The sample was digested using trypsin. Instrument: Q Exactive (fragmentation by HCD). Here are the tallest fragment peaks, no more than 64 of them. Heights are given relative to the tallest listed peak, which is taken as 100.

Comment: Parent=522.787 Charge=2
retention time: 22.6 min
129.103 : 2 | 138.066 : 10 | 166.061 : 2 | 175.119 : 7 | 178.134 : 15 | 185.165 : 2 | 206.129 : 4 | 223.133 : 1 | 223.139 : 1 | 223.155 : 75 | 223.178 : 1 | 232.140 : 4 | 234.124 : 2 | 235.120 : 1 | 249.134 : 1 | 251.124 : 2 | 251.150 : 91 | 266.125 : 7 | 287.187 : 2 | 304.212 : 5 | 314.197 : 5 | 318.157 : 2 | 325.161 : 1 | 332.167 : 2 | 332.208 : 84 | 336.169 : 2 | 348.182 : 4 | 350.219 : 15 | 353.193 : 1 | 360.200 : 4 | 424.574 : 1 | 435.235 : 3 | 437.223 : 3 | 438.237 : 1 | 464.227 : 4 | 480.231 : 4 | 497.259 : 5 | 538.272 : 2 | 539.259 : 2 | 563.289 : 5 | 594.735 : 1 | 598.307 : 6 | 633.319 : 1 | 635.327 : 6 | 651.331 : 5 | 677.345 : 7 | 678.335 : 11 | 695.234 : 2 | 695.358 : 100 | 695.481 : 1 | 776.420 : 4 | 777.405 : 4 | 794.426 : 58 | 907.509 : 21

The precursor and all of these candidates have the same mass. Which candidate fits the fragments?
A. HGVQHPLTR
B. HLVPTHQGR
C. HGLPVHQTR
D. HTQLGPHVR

HLVPTHQGR, choice B. Tally of matched b and y ions: 2 for A, 12 for B, 2 for C and 2 for D.

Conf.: high
Assignments:
175.119 y1
232.140 y2
360.200 y3
497.259 y4
249.134 y4²⁺
598.307 y5
695.358 y6
348.182 y6²⁺
794.426 y7
907.509 y8
251.150 b2
350.219 b3
480.231 y4-NH3
677.345 y6-H2O
678.335 y6-NH3
776.420 y7-H2O
777.405 y7-NH3
332.208 b3-H2O
223.155 a2
266.125 internal-HQ
318.157 internal-PTH-H2O
336.169 internal-PTH
435.235 internal-VPTH
464.227 internal-PTHQ